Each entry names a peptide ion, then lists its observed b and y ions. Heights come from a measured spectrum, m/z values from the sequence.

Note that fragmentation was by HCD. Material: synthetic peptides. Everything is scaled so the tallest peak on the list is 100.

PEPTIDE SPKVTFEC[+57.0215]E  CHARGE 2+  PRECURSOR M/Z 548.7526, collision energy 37
148.0604 82 y1
185.0921 19 b2
308.0911 100 y2
313.1870 26 b3
330.6894 3 b6^2
412.2554 35 b4
513.3031 34 b5
660.3715 41 b6
789.4141 48 b7
912.4131 4 y7

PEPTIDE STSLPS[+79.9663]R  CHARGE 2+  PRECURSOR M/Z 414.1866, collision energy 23
175.1190 13 y1
189.0870 82 b2
276.1190 8 b3
320.1467 2 y5^2
342.1173 2 y2
370.6706 7 y6^2
389.2031 6 b4
439.1701 35 y3
552.2542 13 y4
639.2862 100 y5
740.3339 2 y6

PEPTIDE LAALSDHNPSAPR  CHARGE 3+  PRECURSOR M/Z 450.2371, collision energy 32
175.1190 6 y1
185.1284 43 b2
256.1656 11 b3
264.1505 3 y5^2
272.1717 10 y2
343.2088 6 y3
389.7014 17 y7^2
430.2408 6 y4
447.2148 6 y8^2
490.7309 29 y9^2
527.2936 100 y5
539.2698 3 b11^2
547.2729 24 y10^2
582.7914 54 y11^2
618.3100 31 y12^2
641.3365 39 y6
778.3954 14 y7
893.4224 9 y8
980.4544 15 y9
1093.5385 2 y10

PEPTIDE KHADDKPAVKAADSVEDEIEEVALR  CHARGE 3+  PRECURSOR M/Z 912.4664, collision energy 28
175.1190 50 y1
266.1612 50 b2
288.2030 25 y2
337.1983 12 b3
359.2401 25 y3
452.2252 25 b4
458.3085 25 y4
481.7563 38 b9^2
545.8038 38 b10^2
567.2521 50 b5
581.3224 38 b11^2
587.3511 38 y5
616.8409 50 b12^2
674.3544 100 b13^2
695.3471 38 b6
716.3937 50 y6
717.8704 25 b14^2
767.4046 63 b15^2
829.4778 25 y7
831.9259 38 b16^2
863.4370 25 b8
887.4469 50 y16^2
889.4394 25 b17^2
953.9607 25 b18^2
958.5204 38 y8
962.5054 38 b9
1021.0261 38 y19^2
1073.5474 63 y9
1085.0735 25 y20^2
1139.5453 12 b21^2
1142.5870 25 y21^2
1200.1005 12 y22^2
1202.5900 100 y10
1235.6190 38 y23^2
1388.6903 25 y12
1503.7173 12 y13

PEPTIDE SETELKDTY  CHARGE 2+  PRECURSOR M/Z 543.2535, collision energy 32
182.0812 45 y1
217.0819 100 b2
283.1288 10 y2
318.1296 12 b3
398.1558 1 y3
435.2162 4 y7^2
447.1722 8 b4
526.2507 50 y4
560.2562 2 b5
639.3348 57 y5
688.3512 26 b6
768.3774 24 y6
803.3781 9 b7
869.4251 58 y7
904.4258 10 b8

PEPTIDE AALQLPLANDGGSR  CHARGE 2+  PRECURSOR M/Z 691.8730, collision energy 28
143.0815 1 b2
256.1656 9 b3
376.1939 5 y4
384.2242 19 b4
443.7225 7 y9^2
497.3082 13 b5
500.2645 3 y10^2
605.2638 4 y6
676.3009 4 y7
789.3849 3 y8
886.4377 100 y9
999.5218 16 y10
1127.5803 4 y11

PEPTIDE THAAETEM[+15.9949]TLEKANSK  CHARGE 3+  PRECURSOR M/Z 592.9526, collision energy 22
239.1139 41 b2
274.1635 2 y5^2
310.1510 10 b3
381.1881 2 b4
395.2269 2 y7^2
494.7057 1 b9^2
510.2307 2 b5
519.2684 8 y9^2
547.3198 1 y5
583.7897 5 y10^2
634.3135 4 y11^2
676.3624 5 y6
698.8348 6 y12^2
715.3350 1 b13^2
734.3534 24 y13^2
740.3210 2 b7
769.8719 100 y14^2
815.8725 2 b15^2

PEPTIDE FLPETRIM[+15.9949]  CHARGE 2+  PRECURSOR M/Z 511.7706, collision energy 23
261.1598 11 b2
381.6944 100 y6^2
438.2364 1 y7^2
536.2861 3 y4
665.3287 2 y5
762.3815 39 y6

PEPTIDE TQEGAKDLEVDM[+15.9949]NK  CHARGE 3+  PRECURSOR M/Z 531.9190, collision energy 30
147.1128 9 y1
230.1135 68 b2
261.1557 10 y2
311.6469 9 y5^2
359.1561 9 b3
365.6719 1 b7^2
408.1911 20 y3
487.2147 2 b5
523.2181 39 y4
554.2712 18 y9^2
589.7897 2 y10^2
615.3097 2 b6
618.3005 43 y11^2
622.2865 46 y5
682.8218 100 y12^2
730.3366 6 b7
746.8510 7 y13^2
751.3291 29 y6
843.4207 8 b8
864.4131 12 y7
972.4633 7 b9
979.4401 21 y8